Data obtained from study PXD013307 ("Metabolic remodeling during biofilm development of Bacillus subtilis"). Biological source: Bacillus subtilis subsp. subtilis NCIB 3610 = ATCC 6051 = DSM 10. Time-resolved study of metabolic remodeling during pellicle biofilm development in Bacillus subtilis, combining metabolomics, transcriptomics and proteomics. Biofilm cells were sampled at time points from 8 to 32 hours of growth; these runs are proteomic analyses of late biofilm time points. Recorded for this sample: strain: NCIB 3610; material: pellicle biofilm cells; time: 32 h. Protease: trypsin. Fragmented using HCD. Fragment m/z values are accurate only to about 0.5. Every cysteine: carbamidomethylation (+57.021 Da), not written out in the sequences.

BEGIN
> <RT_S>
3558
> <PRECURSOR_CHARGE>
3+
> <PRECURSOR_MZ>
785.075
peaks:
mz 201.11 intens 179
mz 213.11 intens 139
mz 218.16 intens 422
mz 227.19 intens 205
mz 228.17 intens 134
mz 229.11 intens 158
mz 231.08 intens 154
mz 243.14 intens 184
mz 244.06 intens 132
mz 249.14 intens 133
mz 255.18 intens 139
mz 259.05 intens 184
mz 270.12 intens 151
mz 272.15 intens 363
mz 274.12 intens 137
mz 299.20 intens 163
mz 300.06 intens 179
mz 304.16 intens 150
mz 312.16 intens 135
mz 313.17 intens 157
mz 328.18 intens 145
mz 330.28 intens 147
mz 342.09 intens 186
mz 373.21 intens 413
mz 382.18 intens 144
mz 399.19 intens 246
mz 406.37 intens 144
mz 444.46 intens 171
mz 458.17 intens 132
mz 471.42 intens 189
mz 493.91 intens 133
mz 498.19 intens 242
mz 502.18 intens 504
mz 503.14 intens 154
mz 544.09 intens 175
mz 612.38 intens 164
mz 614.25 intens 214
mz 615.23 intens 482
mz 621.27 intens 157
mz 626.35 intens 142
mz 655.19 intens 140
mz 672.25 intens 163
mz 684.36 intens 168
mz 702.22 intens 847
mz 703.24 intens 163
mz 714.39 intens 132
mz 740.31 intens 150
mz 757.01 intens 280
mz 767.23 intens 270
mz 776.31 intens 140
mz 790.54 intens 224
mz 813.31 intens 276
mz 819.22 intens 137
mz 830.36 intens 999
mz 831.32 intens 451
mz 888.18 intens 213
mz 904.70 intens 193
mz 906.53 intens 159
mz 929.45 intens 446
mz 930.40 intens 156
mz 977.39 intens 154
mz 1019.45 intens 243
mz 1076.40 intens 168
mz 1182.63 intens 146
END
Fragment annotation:
| m/z | ion |
|---|---|
| 272.15 | y(2) +PR |
| 373.21 | y(3) +T |
| 502.18 | y(4) +E |
| 615.23 | y(5) +L |
| 702.22 | y(6) +S |
| 830.36 | y(7) +Q |
| 929.45 | y(8) +V |
| 1076.40 | y(9) +F |
| 300.06 | b(3) +GKN |
| 399.19 | b(4) +V |
| 498.19 | b(5) +V |
| 906.53 | b(9) |
| 1019.45 | b(10) +I |
| 813.31 | y(7)-NH3 |
| 382.18 | b(4)-NH3 |
| 503.14 | y(4)+i |
| 703.24 | y(6)+i |
| 831.32 | y(7)+i |
| 930.40 | y(8)+i |
Hits:
* GKNVVGTYSIEEFVQSLETPR - high, 99%
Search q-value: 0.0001
Source protein: 6-phosphogluconate dehydrogenase, NADP(+)-dependent, decarboxylating (gndA, P80859)
Order not fixed by the main ion series: G1-N3, G6-S9, P20-R21